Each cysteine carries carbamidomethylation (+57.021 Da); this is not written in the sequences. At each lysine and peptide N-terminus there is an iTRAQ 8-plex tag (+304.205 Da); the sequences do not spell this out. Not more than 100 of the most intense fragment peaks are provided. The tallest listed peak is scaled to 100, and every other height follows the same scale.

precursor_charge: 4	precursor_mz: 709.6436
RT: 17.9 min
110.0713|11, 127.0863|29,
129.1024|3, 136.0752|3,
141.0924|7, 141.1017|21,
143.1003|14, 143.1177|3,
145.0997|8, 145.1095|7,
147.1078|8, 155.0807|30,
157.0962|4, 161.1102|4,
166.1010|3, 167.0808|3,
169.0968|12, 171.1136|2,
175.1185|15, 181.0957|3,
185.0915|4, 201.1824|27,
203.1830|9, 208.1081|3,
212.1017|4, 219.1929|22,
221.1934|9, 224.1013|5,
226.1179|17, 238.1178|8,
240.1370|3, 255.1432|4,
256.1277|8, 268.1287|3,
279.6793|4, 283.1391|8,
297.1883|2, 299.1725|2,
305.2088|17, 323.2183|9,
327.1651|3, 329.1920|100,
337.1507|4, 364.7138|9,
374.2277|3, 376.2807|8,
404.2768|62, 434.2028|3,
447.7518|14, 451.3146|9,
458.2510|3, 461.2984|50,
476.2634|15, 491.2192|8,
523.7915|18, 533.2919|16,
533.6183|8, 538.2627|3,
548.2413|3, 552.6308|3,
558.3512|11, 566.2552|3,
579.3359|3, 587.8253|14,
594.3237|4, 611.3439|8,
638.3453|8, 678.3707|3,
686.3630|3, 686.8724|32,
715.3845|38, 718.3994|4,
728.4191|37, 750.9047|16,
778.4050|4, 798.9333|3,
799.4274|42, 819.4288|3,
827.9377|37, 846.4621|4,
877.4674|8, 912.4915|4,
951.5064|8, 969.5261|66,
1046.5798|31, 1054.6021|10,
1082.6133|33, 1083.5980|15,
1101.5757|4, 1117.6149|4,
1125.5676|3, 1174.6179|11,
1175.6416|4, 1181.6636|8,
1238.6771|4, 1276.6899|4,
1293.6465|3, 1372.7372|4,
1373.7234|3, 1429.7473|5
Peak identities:
  127.0863 int. GP-CO
  129.1024 int. VG-CO
  141.1017 int. PA-CO
  155.0807 int. GP
  157.0962 int. VG
  167.0808 int. PS-H2O
  169.0968 int. PA
  175.1185 y1
  185.0915 int. PS
  226.1179 int. GPA
  238.1178 int. GPT-H2O
  255.1432 y2-NH3
  256.1277 int. GPT
  268.1287 int. GPP(ox)
  283.1391 int. GPAG
  305.2088 intact tag
  327.1651 int. AGPT
  329.1920 y3
  376.2807 a1
  404.2768 b1
  458.2510 y11 3+
  461.2984 b2
  523.7915 y7 2+
  533.2919 y14 3+
  558.3512 b3
  587.8253 y9 2+
  638.3453 y10 2+
  678.3707 y11-NH3 2+
  686.8724 y11 2+
  715.3845 y12 2+
  718.3994 int. P(ox)GKD
  728.4191 b5
  750.9047 y13 2+
  799.4274 y14 2+
  819.4288 y15-NH3 2+
  827.9377 y15 2+
  877.4674 y16 2+
  912.4915 b7
  951.5064 b8-H2O
  969.5261 b8
  1046.5798 y7
  1082.6133 b9
  1117.6149 y8
  1181.6636 b10
  1238.6771 b11
  1372.7372 y11
  1429.7473 y12
Candidate: VGPP(ox)GPSGIVGPAGPTGAP(ox)GKDGPR
Certainty: likely, 75%

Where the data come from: The sample was taken from Ctenopharyngodon idella. Protein extraction, trypsin digestion, iTRAQ 8-plex labelling (119, 121), strong cation exchange fractionation into 12 fractions, C18 desalting, nano-LC-MS/MS. Digestion: trypsin. Instrument = Q Exactive.